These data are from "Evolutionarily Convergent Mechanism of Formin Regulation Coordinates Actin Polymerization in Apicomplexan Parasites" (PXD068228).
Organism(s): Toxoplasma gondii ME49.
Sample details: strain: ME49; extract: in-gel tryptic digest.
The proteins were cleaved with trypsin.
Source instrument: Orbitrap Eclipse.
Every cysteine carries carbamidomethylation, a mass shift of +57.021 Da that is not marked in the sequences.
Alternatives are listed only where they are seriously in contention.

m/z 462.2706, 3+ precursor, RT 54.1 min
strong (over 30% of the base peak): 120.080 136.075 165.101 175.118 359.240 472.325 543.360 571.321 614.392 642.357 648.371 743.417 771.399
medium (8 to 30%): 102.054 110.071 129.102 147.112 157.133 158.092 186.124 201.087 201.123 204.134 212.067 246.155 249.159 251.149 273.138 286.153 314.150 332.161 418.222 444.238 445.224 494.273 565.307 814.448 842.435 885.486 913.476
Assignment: ERLTAAEAAILAR - confident
PTMs: none
Formula: C59H105N19O19
Theoretical neutral mass: 1383.7834 Da
Precursor mass error: +4.7 ppm
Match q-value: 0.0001
Protein: Uncharacterized protein (TGME49_228770, S8F1K1)
Location: 119-131
Observed mass: 1383.790 Da
Order not fixed by the main ion series: E1-R2, L3-A5
Annotation: a(1)+ 102.054 | y(1)-NH3+ 158.092 | y(1)+ 175.118 | internal AE 201.087 | y(2)+ 246.155 | b(2)+ 286.153 | y(3)+ 359.240 | y(4)+ 472.325 | y(5)+ 543.360 | b(5)+ 571.321 | y(6)+ 614.392 | b(6)+ 642.357 | b(7)+ 771.399 | b(8)+ 842.435 | b(9)+ 913.476